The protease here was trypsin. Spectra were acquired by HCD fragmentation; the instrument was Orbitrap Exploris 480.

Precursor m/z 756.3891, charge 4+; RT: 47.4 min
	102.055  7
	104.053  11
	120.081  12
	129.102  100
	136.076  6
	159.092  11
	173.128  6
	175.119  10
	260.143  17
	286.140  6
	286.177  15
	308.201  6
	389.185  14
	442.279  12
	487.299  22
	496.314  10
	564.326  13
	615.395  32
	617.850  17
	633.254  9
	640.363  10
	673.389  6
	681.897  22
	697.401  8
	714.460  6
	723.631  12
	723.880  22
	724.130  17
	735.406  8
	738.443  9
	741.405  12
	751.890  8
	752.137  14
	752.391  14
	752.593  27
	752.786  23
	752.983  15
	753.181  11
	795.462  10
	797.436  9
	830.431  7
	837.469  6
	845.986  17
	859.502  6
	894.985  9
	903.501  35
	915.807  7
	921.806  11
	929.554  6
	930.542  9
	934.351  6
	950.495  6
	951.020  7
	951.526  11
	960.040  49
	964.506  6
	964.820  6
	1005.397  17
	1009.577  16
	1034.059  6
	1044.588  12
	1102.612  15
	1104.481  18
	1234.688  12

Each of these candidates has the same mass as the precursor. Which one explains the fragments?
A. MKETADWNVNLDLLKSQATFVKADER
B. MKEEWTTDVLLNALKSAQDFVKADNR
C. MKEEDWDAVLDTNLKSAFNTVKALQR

C
b and y ions matched: 5 for A, 5 for B and 27 for C.

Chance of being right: 0.99
Fragment ions: 960.040 [y17++]; 903.501 [y16++]; 615.395 [y5+]; 723.880 [y25++++ iso1]; 681.897 [y12++]; 487.299 [y4+]; 1005.397 [b8+]; 617.850 [y11++]; 724.130 [y25++++ iso2]; 260.143 [b2+]; 845.986 [y15++]; 1009.577 [y18++]; 1102.612 [y20++]; 752.137 [precursor-NH3++++]; 389.185 [b3+]; 752.391 [precursor-NH3++++ iso1]; 564.326 [y15+++]; 120.081 [immonium F]; 1234.688 [y11+]; 723.631 [y25++++]; 921.806 [y24+++]; 951.526 [y17-NH3++]; 104.053 [immonium M]; 159.092 [immonium W]; 640.363 [y17+++]; 795.462 [y14++]; 175.119 [y1+]; 633.254 [b5+]; 797.436 [y21+++]; 894.985 [y16-NH3++]; 738.443 [y13++]; 751.890 [precursor-H2O++++]; 735.406 [y20+++]; 102.055 [immonium E]; 714.460 [y6+]; 964.506 [y25+++]; 837.469 [y15-NH3++]; 929.554 [y8+]; 673.389 [y18+++]; 286.140 [int DAV]; 308.201 [y5++]